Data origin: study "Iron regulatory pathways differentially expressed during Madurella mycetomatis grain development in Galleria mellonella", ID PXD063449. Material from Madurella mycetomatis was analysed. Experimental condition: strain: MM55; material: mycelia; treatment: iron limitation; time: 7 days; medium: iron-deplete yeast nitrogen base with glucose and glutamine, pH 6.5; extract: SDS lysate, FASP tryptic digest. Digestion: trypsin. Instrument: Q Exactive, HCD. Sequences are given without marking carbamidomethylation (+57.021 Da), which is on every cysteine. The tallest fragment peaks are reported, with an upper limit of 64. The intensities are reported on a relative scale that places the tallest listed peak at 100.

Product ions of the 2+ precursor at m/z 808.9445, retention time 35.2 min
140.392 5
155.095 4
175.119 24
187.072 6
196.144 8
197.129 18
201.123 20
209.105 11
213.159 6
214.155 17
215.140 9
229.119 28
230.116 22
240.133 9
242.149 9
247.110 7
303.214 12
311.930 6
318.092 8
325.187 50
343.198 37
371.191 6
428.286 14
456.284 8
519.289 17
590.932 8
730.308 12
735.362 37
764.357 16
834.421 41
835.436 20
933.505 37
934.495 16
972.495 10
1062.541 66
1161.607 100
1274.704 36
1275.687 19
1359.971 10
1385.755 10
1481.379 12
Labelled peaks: 175.119 -> y1, 197.129 -> b2-H2O, 201.123 -> internal VE-CO, 213.159 -> internal IV, 214.155 -> internal QI-CO, 215.140 -> b2, 229.119 -> internal VE, 230.116 -> internal TQ, 242.149 -> internal QI, 303.214 -> y2, 325.187 -> b3-H2O, 343.198 -> b3, 428.286 -> a4, 456.284 -> b4, 519.289 -> y4, 735.362 -> y6, 834.421 -> y7, 933.505 -> y8, 1062.541 -> y9, 1161.607 -> y10, 1274.704 -> y11
Top candidate: ITQIVEVVSESEKR
Chance of being right: 0.99
Theoretical neutral mass: 1615.8781 Da
Share of listed intensity explained: 75%
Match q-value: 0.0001
From protein: RNA helicase (MMYC01_203321, A0A175W852)
Position in protein: 345-358